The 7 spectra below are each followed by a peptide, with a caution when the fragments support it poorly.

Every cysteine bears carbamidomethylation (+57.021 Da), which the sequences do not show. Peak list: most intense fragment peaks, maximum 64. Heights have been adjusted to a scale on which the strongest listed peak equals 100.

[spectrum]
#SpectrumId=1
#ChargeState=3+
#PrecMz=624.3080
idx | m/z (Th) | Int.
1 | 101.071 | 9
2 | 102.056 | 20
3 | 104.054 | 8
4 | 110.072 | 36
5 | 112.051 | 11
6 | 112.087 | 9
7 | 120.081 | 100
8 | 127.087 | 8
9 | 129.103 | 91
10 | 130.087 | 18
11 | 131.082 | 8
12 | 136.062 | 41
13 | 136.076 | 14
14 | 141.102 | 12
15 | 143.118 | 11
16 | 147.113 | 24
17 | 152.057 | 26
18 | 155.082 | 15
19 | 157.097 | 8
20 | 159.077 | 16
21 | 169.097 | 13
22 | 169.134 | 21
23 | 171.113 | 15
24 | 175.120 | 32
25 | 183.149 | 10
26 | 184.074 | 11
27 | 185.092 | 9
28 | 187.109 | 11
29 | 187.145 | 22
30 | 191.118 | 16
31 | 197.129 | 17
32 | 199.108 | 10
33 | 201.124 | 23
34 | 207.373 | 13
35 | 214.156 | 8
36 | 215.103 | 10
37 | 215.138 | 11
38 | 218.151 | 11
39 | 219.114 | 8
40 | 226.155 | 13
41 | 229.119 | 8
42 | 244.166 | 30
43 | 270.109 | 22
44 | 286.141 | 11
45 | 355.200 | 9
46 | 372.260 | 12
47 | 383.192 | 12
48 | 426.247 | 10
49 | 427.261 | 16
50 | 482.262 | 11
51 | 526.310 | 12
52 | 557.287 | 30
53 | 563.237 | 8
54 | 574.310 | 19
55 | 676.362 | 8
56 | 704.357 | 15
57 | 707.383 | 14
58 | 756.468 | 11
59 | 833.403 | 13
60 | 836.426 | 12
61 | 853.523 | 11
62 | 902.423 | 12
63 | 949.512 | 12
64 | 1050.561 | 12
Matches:
1) RSLS(ph)MFESPGDIVKPK, probability 0.65
2) RS(ph)LSMFESPGDIVKPK, probability 0.35
These differ only in where the modification sits.
Ions assigned, taking the likeliest candidate: 147.113: y1 +K, 244.166: y2 +P, 372.260: y3 +K, 756.468: y7, 853.523: y8 +P, 427.261: y8²⁺, 129.103: y1-H2O, 130.087: y1-NH3, 226.155: y2-H2O, 426.247: b4-H3PO4, 557.287: b5-H3PO4, 704.357: b6-H3PO4, 833.403: b7-H3PO4, 270.109: int(PGD), 286.141: int(GDI), 383.192: int(PGDI), 482.262: int(PGDIV), 102.056: E immonium, 104.054: M immonium, 112.087: R-NH3 immonium, 120.081: F immonium

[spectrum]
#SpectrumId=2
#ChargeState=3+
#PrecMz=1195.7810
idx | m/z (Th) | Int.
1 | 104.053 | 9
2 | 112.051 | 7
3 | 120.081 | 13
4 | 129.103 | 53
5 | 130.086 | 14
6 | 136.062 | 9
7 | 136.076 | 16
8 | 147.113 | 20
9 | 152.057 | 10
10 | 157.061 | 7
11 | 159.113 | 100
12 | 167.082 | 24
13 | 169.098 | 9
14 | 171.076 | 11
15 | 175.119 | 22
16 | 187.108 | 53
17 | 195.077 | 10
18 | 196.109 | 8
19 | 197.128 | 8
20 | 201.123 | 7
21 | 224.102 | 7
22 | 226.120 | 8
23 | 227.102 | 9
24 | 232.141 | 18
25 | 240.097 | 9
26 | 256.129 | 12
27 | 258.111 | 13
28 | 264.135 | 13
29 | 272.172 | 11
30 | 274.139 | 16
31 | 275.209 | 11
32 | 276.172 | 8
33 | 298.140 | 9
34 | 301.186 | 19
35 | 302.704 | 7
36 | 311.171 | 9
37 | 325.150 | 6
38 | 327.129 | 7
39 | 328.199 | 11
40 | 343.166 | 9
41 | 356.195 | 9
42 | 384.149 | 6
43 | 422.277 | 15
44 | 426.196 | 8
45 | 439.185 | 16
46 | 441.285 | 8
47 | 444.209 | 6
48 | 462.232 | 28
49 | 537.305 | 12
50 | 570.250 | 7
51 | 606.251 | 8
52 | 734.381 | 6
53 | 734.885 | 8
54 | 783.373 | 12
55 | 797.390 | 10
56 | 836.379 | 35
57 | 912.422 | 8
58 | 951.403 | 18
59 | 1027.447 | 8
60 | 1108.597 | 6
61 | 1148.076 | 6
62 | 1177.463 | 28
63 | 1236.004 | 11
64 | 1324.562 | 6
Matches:
1) SVSSTSGMLS(ph)PPEDEGEYDDLS(ph)DDDMEDFKK, probability 0.45
2) SVSSTSGMLSPPEDEGEY(ph)DDLS(ph)DDDMEDFKK, probability 0.20
3) SVSSTS(ph)GMLSPPEDEGEYDDLS(ph)DDDMEDFKK, probability 0.05
4) SVSSTS(ph)GMLS(ph)PPEDEGEYDDLSDDDMEDFKK, probability 0.05
These differ only in where the modification sits.
Ions assigned, taking the likeliest candidate: 147.113: y1 +K, 275.209: y2 +K, 422.277: y3 +F, 537.305: y4 +D, 797.390: y6 +ME, 912.422: y7 +D, 1027.447: y8 +D, 187.108: b2 +SV, 274.139: b3 +S, 129.103: y1-H2O, 130.086: y1-NH3, 606.251: y10-H3PO4²⁺, 1324.562: y11-H3PO4, 1236.004: y21-H3PO4²⁺, 169.098: b2-H2O, 256.129: b3-H2O, 343.166: b4-H2O, 444.209: b5-H2O, 159.113: a2, 227.102: int(PE), 276.172: int(FK), 439.185: int(PPED), 104.053: M immonium, 120.081: F immonium, 136.076: Y immonium

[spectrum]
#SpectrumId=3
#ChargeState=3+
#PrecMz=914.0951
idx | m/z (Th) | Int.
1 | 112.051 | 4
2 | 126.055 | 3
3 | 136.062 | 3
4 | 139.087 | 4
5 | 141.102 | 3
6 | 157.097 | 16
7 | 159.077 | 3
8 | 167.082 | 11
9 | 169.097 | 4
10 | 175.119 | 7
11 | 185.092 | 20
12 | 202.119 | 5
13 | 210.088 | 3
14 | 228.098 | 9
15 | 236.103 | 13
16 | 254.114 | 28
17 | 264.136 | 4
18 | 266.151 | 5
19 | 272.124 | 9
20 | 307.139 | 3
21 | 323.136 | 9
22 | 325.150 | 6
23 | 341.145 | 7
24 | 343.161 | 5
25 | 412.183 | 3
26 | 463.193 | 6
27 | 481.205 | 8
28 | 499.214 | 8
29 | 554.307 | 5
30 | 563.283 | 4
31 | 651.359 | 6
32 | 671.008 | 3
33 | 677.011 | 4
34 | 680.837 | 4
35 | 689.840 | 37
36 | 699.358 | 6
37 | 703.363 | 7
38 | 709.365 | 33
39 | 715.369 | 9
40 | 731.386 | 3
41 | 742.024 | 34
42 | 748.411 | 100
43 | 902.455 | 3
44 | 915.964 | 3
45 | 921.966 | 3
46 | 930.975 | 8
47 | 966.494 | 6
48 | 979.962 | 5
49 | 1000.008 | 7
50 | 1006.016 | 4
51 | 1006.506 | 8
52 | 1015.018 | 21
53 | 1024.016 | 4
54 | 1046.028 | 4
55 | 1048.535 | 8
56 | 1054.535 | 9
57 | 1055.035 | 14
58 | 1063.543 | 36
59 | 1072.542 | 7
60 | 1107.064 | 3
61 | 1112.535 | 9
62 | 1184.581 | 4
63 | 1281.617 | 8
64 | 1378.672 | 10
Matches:
1) ASSPSSPPAGGSTGVSSARPSS(ph)PPPPGGAR, probability 0.55
2) ASSPSSPPAGGSTGVSSARPS(ph)SPPPPGGAR, probability 0.10
3) ASSPSSPPAGGSTGVS(ph)SARPSSPPPPGGAR, probability 0.05
4) ASSPSSPPAGGSTGVSS(ph)ARPSSPPPPGGAR, probability 0.05
These differ only in where the modification sits.
Ions assigned, taking the likeliest candidate: 175.119: y1 +R, 554.307: y6, 651.359: y7 +P, 748.411: y8 +P, 979.962: y21²⁺, 1112.535: y24²⁺ +PPA, 159.077: b2 +AS, 343.161: b4 +SP, 731.386: y8-NH3, 902.455: y20-H3PO4²⁺, 930.975: y21-H3PO4²⁺, 966.494: y22-H3PO4²⁺, 1015.018: y23-H3PO4²⁺, 1063.543: y24-H3PO4²⁺, 1107.064: y25-H3PO4²⁺, 228.098: b3-H2O, 325.150: b4-H2O, 412.183: b5-H2O, 499.214: b6-H2O, 254.114: int(SSP-H2O), 266.151: int(PPA), 272.124: int(SSP)

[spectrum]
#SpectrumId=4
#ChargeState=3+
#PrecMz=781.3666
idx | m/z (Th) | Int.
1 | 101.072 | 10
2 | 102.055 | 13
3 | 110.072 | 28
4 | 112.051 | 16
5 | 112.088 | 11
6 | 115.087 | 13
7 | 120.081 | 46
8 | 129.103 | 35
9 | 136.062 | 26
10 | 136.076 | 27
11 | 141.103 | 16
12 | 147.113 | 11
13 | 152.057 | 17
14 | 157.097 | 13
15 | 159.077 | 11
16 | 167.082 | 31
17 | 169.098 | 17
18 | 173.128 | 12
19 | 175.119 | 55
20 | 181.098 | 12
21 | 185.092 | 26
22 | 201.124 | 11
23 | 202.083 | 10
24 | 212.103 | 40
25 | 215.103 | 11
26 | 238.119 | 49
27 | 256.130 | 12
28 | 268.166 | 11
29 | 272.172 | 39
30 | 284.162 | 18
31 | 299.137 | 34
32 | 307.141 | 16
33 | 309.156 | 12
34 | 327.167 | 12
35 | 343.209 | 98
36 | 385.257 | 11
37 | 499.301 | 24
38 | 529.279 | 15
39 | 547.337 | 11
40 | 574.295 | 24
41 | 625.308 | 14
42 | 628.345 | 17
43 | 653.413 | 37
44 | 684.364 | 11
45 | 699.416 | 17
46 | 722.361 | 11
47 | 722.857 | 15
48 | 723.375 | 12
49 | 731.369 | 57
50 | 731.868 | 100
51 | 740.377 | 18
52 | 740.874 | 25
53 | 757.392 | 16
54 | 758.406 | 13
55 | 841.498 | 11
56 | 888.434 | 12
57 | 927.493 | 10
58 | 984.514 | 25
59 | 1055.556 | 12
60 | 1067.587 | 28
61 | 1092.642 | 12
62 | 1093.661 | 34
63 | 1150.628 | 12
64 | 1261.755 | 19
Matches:
1) S(ph)KSTSTSPSVSSAAGGLEVADPAR, probability 0.40
2) SKSTSTS(ph)PSVSSAAGGLEVADPAR, probability 0.15
3) SKSTSTSPS(ph)VSSAAGGLEVADPAR, probability 0.05
4) SKSTS(ph)TSPSVSSAAGGLEVADPAR, probability 0.05
These differ only in where the modification sits.
Ions assigned, taking the likeliest candidate: 175.119: y1 +R, 343.209: y3 +PA, 529.279: y5 +AD, 628.345: y6 +V, 757.392: y7 +E, 927.493: y9 +GL, 984.514: y10 +G, 1055.556: y11 +A, 256.130: y5-H2O²⁺, 102.055: E immonium, 112.088: R-NH3 immonium

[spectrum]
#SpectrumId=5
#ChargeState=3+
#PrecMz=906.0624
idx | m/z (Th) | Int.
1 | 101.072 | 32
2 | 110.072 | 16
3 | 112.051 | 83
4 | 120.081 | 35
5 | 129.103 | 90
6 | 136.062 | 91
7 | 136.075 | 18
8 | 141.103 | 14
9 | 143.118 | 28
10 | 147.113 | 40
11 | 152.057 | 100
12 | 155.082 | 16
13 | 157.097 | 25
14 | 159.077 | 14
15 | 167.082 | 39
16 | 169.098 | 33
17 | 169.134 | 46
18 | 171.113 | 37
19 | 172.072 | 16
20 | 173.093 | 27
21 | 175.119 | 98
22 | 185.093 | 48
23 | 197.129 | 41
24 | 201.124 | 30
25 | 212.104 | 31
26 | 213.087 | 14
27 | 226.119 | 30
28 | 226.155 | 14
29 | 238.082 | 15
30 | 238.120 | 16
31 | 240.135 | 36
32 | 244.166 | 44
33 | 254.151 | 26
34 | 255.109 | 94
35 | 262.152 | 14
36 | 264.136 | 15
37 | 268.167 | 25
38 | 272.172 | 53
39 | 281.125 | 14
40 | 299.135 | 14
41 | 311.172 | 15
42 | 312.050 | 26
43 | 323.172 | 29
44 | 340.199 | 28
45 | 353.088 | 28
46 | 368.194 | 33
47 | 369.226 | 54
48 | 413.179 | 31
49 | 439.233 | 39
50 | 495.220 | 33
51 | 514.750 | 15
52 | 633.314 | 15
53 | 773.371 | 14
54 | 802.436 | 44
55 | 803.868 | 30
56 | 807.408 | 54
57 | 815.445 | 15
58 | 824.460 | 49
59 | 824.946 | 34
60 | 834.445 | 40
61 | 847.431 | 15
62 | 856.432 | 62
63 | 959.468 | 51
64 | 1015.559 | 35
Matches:
1) GNT(ph)LASIASVPSNNPSS(ph)PTQSHFSR, probability 0.45
2) GNT(ph)LASIAS(ph)VPSNNPSSPTQSHFSR, probability 0.15
3) GNTLASIASVPSNNPS(ph)S(ph)PTQSHFSR, probability 0.05
These differ only in where the modification sits.
Ions assigned, taking the likeliest candidate: 175.119: y1 +R, 262.152: y2 +S, 633.314: y5 +SHF, 959.468: y8 +PTQ, 172.072: b2 +GN, 353.088: b3 +T(ph), 514.750: y9-H3PO4²⁺, 255.109: b3-H3PO4, 368.194: b4-H3PO4, 439.233: b5-H3PO4, 281.125: int(PSN-H2O), 299.135: int(PSN), 413.179: int(PSNN), 101.072: Q immonium, 110.072: H immonium, 120.081: F immonium

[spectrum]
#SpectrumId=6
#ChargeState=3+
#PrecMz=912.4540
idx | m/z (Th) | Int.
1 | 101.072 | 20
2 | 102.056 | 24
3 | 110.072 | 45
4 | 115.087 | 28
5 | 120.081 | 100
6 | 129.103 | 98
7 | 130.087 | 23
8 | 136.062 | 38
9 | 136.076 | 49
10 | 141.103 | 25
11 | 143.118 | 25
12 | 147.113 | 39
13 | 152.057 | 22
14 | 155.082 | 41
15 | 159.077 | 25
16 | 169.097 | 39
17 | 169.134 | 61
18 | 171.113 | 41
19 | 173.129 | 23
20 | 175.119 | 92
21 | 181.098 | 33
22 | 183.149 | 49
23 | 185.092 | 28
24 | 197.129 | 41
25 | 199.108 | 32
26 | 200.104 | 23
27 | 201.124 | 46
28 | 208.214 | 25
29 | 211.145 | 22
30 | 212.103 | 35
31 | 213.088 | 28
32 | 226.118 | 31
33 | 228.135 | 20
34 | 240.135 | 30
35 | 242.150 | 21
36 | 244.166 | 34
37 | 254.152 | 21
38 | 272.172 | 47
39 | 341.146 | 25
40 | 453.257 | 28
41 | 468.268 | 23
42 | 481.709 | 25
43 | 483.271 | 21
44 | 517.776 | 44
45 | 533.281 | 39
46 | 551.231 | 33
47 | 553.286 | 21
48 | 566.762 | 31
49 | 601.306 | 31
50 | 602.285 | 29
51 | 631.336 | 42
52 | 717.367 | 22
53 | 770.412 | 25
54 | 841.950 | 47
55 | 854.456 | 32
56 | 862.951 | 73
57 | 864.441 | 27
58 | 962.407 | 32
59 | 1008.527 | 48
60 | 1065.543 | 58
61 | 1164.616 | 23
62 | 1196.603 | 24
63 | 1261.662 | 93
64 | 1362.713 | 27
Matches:
1) S(ph)RQVPNEAIGAAVTPVGPSNEIGHVR, probability 0.90
Ions assigned: 175.119: y1 +R, 468.268: y4 +GHV, 1008.527: y9, 1065.543: y10 +G, 533.281: y10²⁺, 1164.616: y11 +V, 1261.662: y12 +P, 631.336: y12²⁺, 1362.713: y13 +T, 551.231: b4, 962.407: b8, 481.709: b8²⁺, 566.762: b10²⁺ +IG, 602.285: b11²⁺ +A, 864.441: b17²⁺, 453.257: b4-H3PO4, 517.776: b10-H3PO4²⁺, 553.286: b11-H3PO4²⁺, 200.104: int(GAA), 242.150: int(AIG), 254.152: int(PVG), 341.146: int(PNE), 101.072: Q immonium, 102.056: E immonium, 110.072: H immonium

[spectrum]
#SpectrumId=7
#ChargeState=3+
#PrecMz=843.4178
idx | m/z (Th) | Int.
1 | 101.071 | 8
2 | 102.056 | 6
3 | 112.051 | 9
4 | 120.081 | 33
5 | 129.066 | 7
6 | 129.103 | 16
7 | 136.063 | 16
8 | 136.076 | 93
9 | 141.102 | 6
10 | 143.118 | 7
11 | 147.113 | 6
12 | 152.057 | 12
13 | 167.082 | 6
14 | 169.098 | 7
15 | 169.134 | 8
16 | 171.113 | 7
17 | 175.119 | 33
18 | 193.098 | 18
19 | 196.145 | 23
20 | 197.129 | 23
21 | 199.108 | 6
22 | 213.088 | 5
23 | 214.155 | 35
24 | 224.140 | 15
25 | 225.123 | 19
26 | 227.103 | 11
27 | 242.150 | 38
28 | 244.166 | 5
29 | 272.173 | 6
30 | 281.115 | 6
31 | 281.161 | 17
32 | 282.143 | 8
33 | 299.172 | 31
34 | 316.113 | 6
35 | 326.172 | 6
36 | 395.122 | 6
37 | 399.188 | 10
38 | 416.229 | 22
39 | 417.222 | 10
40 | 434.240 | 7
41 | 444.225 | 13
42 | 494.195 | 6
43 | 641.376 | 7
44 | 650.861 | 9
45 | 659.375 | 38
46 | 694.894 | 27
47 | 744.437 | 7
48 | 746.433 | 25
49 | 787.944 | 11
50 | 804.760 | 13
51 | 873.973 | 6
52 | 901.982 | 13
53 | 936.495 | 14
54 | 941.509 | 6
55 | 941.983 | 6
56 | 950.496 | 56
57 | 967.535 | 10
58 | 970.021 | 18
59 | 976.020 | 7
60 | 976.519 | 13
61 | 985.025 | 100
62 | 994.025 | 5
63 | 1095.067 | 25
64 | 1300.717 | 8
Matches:
1) QLGYPS(ph)GGNSVAPPRPTQPLQQR, probability 0.98
Ions assigned: 175.119: y1 +R, 641.376: y5, 967.535: y8 +PTQ, 659.375: y11²⁺ +PPR, 694.894: y12²⁺ +A, 787.944: y14²⁺ +SV, 901.982: y17²⁺ +GGN, 242.150: b2 +QL, 299.172: b3 +G, 1300.717: y11-NH3, 650.861: y11-NH3²⁺, 936.495: y18-H3PO4²⁺, 985.025: y19-H3PO4²⁺, 1095.067: y21-H3PO4²⁺, 224.140: b2-H2O, 225.123: b2-NH3, 281.161: b3-H2O, 282.143: b3-NH3, 444.225: b4-H2O, 101.071: a1, 214.155: a2, 141.102: int(AP-CO), 143.118: int(LG-CO), 169.098: int(AP), 171.113: int(LG), 199.108: int(PT), 136.076: Y immonium

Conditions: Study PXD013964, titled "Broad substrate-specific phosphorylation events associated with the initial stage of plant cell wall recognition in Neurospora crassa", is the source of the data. The origin of the sample is Neurospora crassa. Protein cleavage by trypsin. Instrument for these spectra: Q Exactive.